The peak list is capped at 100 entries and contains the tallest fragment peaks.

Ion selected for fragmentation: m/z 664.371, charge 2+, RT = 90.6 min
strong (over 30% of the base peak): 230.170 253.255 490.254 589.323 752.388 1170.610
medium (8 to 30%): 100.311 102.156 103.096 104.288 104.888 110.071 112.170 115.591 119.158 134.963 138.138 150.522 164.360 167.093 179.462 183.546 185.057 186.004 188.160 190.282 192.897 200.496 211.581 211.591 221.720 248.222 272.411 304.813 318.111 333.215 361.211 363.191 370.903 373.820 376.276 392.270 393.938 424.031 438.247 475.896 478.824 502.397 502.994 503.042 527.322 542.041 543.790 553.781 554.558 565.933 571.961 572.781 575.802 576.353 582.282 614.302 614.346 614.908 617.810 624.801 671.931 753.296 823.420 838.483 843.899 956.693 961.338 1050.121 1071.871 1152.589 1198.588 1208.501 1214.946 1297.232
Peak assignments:
230.170,whole tag
333.215,a(1)
361.211,b(1)
376.276,y(1)
490.254,b(2)
576.353,y(3)
589.323,b(3)
752.388,b(4)
823.420,b(5)
838.483,y(5)
Peptide call: (+229.16)-MEVYAEK(+229.16)
P(correct): 95%
Calculated mass: 1326.7259 Da | Cleavages seen: 6 of 6

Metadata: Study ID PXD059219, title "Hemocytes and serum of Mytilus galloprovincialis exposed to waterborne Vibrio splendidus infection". Derived from Mytilus galloprovincialis. Peptides were generated by digestion with trypsin. The instrument was LTQ Orbitrap Elite.